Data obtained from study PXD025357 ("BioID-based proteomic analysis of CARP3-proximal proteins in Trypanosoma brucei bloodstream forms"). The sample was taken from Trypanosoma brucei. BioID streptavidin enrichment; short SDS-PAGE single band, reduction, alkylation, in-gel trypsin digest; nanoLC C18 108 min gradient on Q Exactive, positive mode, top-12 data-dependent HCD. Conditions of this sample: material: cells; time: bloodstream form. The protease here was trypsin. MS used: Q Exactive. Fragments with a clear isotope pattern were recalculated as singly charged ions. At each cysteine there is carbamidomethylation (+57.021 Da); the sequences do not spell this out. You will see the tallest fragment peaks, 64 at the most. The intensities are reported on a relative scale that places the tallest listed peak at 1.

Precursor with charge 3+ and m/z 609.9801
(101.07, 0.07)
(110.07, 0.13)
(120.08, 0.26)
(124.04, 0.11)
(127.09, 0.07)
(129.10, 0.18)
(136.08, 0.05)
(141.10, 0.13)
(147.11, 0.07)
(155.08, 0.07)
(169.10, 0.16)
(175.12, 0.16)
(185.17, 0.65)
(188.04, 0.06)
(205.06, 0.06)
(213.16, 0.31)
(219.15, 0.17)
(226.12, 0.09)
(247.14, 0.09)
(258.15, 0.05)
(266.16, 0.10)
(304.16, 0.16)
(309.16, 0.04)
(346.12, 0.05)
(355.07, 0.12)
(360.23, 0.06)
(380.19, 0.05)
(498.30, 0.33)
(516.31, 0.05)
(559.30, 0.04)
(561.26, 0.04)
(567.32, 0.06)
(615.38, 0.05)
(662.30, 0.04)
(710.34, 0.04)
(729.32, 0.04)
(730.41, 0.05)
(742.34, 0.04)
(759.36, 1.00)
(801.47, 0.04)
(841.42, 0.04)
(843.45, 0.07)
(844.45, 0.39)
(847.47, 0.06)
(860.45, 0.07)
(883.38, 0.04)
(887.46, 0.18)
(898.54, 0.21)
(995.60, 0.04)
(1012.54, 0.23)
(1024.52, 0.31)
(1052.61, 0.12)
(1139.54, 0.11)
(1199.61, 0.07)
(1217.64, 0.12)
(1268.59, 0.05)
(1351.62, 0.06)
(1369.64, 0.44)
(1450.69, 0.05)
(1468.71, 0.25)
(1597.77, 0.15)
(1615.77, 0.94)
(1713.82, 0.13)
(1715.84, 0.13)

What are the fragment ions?
175.12 -> y1+ +R; 304.16 -> y2+ +E; 561.26 -> y5+ +AGE; 662.30 -> y6+ +T; 759.36 -> y7+ +P; 380.19 -> y7++; 887.46 -> y8+ +K; 1024.52 -> y9+ +H; 1139.54 -> y10+ +D; 1268.59 -> y11+ +E; 1369.64 -> y12+ +T; 1468.71 -> y13+ +V; 1615.77 -> y14+ +F; 213.16 -> b2+ +LV; 360.23 -> b3+ +F; 1351.62 -> y12-H2O+; 1450.69 -> y13-H2O+; 1597.77 -> y14-H2O+; 185.17 -> a2+; 219.15 -> internal VF-CO; 247.14 -> internal VF; 266.16 -> internal HK; 346.12 -> internal TED; 110.07 -> Imm-H; 120.08 -> Imm-F

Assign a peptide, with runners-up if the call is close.
LVFVTEDHKPTAGEER
Assignment confidence: 0.99

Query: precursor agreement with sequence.
Error in ppm: +1.2 (calculated m/z 609.9794).